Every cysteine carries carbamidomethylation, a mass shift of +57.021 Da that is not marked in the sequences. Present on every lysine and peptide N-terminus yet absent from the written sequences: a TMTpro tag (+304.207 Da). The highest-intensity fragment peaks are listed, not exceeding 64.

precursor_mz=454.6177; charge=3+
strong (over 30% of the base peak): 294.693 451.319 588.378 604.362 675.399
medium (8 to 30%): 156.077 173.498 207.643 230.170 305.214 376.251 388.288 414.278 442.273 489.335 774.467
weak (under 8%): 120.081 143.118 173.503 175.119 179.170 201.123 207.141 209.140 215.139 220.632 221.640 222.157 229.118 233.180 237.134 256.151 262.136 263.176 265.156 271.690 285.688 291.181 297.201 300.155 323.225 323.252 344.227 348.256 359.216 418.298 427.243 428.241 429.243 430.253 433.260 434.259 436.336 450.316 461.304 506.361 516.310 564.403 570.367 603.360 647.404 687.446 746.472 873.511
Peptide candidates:
1. ALDAVHK: 0.99
Share of listed intensity explained: 68%
Cleavages seen: 6 of 6
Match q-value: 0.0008
Organism: Rattus norvegicus
Neutral mass: 1360.831 Da
Order not shown by the fragments: none
Annotated peaks: b_3+ 604.362, y_1+ 451.319, b_4+ 675.399, y_2++ 294.693, y_2+ 588.378, tag ion 305.214, b_1+ 376.251, b_2+ 489.335, b_5+ 774.467, a_1+ 348.256, a_4+ 647.404, int LD-CO 201.123, a_5+ 746.472, y_3+ 687.446, int LDA 300.155, int VH 237.134, int LD 229.118, int VH-CO 209.140, y_2-H2O+ 570.367, y_3++ 344.227, y_5+ 873.511

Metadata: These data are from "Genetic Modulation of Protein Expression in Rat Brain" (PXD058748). The sample material stems from Rattus norvegicus. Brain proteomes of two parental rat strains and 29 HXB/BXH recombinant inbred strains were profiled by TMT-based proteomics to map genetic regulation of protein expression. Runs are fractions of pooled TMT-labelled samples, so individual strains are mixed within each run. Conditions of this sample: material: whole brain. The protease here was trypsin. Instrument used: Orbitrap Fusion. Fragmentation used: HCD.